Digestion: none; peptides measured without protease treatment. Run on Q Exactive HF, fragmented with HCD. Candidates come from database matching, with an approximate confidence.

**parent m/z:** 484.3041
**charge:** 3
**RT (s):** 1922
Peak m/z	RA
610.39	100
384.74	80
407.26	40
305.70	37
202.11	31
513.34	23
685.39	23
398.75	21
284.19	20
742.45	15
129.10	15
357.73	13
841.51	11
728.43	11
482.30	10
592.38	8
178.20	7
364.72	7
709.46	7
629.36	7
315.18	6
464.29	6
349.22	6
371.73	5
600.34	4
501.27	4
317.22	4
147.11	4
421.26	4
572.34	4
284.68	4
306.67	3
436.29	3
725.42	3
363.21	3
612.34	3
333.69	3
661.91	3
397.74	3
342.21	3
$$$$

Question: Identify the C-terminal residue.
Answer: Lysine, symbol K.

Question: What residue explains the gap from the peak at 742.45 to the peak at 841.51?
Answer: Subtraction gives 99.06, which matches the residue mass of valine (V) (99.07).

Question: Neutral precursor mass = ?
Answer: By the relation M = (m/z − 1.00728) × 3, M is 1449.890 Da.

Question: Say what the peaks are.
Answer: y1 = 147.11; y3 = 317.22; y5 = 513.34; y6 = 610.39; y6++ = 305.70; y7 = 709.46; y13++ = 661.91; b6 = 629.36; b6++ = 315.18; b7 = 742.45; b7++ = 371.73; b8 = 841.51; b8++ = 421.26; y1-H2O = 129.10; b6-NH3 = 612.34; b6-NH3++ = 306.67; b7-NH3 = 725.42; b7-NH3++ = 363.21; internal IVPP = 407.26; internal PPVGL = 464.29

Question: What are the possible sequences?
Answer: KISKGDIVPPVGLK, 99%

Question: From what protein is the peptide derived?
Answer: thioredoxin-dependent peroxiredoxin (LOC112287191, A0A2K1JX47), residues 72 to 85.

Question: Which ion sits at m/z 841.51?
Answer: At m/z 841.51: b8, corresponding to the first 8 residues (KISKGDIV), charge 1+.

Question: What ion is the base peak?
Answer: The peak at m/z 610.39 is the ion y6, which here means the last 6 residues (PPVGLK), charge 1+.